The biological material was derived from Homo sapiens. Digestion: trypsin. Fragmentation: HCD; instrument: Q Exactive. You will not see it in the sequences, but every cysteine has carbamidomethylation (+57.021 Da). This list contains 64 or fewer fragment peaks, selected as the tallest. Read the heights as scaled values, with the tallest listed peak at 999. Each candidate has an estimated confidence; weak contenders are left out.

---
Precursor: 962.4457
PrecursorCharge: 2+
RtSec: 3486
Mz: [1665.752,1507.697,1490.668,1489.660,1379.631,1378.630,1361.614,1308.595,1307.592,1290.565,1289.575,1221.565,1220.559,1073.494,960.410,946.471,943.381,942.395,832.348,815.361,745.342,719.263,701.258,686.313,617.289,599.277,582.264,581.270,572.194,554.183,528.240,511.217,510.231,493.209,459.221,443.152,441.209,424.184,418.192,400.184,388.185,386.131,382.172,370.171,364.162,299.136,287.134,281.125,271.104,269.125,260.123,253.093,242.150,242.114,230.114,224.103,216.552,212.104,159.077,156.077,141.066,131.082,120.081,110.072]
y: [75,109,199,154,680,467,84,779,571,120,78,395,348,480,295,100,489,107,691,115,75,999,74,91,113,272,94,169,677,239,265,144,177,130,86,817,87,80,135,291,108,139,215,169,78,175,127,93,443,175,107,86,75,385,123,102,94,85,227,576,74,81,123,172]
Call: GTTGTQASFLQLFEGDDH
Confidence: 0.99
Calculated mass: 1922.8646 Da; Share of listed intensity explained: 86%; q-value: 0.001; Protein: Adenylosuccinate lyase (ADSL, P30566); Protein positions: 200-217; Precursor neutral mass: 1922.877 Da; Peptide ends: one end was not made by the enzyme; Stretches of unproven order: G1-T2, G4-T5
Peak annotations: 110.072 H immonium; 120.081 F immonium; 131.082 a2; 141.066 b2-H2O; 156.077 y1; 159.077 b2; 212.104 int(TQ-H2O); 230.114 int(TQ); 242.114 b3-H2O; 242.150 int(LQ); 253.093 y2-H2O; 260.123 b3; 269.125 int(GTQ-H2O); 271.104 y2; 287.134 int(GTQ); 299.136 b4-H2O; 386.131 y3; 388.185 int(TGTQ); 400.184 b5-H2O; 418.192 b5; 443.152 y4; 528.240 b6-H2O; 554.183 y5-H2O; 572.194 y5; 599.277 b7-H2O; 617.289 b7; 686.313 b8-H2O; 701.258 y6-H2O; 719.263 y6; 832.348 y7; 942.395 y8-H2O; 943.381 y8-NH3; 946.471 b10-H2O; 960.410 y8; 1073.494 y9; 1220.559 y10; 1221.565 y10 iso1; 1289.575 y11-H2O; 1290.565 y11-NH3; 1307.592 y11; 1308.595 y11 iso1; 1361.614 y12-NH3; 1378.630 y12; 1379.631 y12 iso1; 1489.660 y13-NH3; 1490.668 y13-NH3 iso1